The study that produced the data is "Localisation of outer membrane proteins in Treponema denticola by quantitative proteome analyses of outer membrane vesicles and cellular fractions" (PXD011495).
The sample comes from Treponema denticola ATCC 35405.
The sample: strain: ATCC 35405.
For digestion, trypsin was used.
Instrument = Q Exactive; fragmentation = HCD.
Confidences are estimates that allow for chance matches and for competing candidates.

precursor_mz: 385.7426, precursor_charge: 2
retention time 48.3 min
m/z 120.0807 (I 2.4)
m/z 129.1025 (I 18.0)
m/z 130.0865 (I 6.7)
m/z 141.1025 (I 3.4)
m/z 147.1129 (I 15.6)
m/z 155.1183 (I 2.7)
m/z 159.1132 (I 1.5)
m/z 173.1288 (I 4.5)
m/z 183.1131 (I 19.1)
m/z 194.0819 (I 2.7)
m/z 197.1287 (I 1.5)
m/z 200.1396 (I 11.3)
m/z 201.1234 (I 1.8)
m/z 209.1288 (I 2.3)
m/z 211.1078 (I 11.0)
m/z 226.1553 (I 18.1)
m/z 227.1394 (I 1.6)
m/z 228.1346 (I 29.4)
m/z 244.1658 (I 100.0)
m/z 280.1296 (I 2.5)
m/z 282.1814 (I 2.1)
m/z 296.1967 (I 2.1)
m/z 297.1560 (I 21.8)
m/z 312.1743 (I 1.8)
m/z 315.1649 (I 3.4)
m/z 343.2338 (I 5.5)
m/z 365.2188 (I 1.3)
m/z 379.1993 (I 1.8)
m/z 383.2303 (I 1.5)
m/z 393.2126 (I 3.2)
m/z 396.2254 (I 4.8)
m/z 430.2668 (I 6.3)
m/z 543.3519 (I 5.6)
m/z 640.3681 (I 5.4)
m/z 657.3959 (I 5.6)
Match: LNLSVPK
Confidence: high, 99%
Other candidates: none in contention
Formula: C35H63N9O10; Calculated monoisotopic mass: 769.4698 Da; Precursor error: +1.1 ppm; Share of listed intensity explained: 89%; Cleavages seen: 6 of 6; Taxon: Treponema denticola; Stretches of unproven order: none
Annotation:
| m/z | ion |
|---|---|
| 129.1025 | y_1-18 |
| 130.0865 | y_1-17 |
| 147.1129 | y_1 |
| 173.1288 | internal-LS-28 |
| 183.1131 | internal-LS-18 |
| 197.1287 | internal-VP |
| 200.1396 | a_2 |
| 201.1234 | internal-LS |
| 211.1078 | b_2-17 |
| 226.1553 | y_2-18 |
| 227.1394 | y_2-17 |
| 228.1346 | b_2 |
| 244.1658 | y_2 |
| 297.1560 | internal-NLS-18 |
| 315.1649 | internal-NLS |
| 343.2338 | y_3 |
| 430.2668 | y_4 |
| 543.3519 | y_5 |
| 640.3681 | y_6-17 |
| 657.3959 | y_6 |